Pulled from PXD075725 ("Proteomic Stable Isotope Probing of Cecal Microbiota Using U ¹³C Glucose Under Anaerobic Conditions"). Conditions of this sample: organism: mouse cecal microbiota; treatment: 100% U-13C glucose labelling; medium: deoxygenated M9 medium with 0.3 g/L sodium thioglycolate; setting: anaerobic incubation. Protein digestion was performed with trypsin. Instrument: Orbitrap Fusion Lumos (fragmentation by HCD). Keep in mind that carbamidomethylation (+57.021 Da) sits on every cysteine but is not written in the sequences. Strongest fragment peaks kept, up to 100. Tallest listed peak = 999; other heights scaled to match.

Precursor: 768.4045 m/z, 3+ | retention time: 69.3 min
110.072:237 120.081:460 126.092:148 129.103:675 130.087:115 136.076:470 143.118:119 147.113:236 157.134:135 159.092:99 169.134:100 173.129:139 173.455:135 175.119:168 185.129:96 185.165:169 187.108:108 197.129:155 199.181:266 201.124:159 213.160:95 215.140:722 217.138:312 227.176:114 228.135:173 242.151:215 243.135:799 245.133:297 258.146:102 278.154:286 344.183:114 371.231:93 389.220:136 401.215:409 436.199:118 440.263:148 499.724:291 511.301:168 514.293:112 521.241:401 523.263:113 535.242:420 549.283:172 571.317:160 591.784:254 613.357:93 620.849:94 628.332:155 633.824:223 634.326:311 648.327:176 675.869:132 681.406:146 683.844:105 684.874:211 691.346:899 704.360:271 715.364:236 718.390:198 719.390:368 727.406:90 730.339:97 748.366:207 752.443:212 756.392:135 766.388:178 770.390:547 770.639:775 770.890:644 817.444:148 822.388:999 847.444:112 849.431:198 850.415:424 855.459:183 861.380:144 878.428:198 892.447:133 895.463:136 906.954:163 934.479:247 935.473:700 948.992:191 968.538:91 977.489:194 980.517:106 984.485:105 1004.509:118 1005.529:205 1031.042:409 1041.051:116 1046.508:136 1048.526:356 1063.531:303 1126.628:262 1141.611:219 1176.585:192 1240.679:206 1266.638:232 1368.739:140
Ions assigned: 129.103 = y(1)-H2O, 130.087 = y(1)-NH3, 147.113 = y(1), 215.140 = a(2), 228.135 = int. GLG, 242.151 = int. LGA, 243.135 = b(2), 278.154 = y(2), 344.183 = b(3), 371.231 = b(7)++, 514.293 = b(5), 521.241 = y(5), 523.263 = y(10)-H2O++, 613.357 = b(6), 620.849 = b(12)++, 634.326 = y(6), 675.869 = b(13)-H2O++, 684.874 = b(13)++, 691.346 = y(7), 822.388 = y(8), 895.463 = y(17)++, 935.473 = y(9), 980.517 = y(19)++, 1031.042 = y(20)++, 1046.508 = y(10)-NH3, 1063.531 = y(10), 1141.611 = b(11), 1240.679 = b(12), 1368.739 = b(13)
Assignment: IETGIVKVGDEVQIMGLGADMK (confident, 99%)
Mods: none | Formula: C99H171N25O33S2 | Monoisotopic mass: 2302.1913 Da | Mass error: +0.2 ppm | Bonds covered: 14 of 21 | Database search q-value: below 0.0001 | Observed mass: 2302.192 Da
Further peaks fit a co-eluting peptide: MLLQAQMFGLPER/2 at m/z 767.40, with 175.119 = y(1), 245.133 = b(2), 401.215 = y(3), 718.390 = y(6), 849.431 = y(7), 977.489 = y(8), 1048.526 = y(9), 1176.585 = y(10)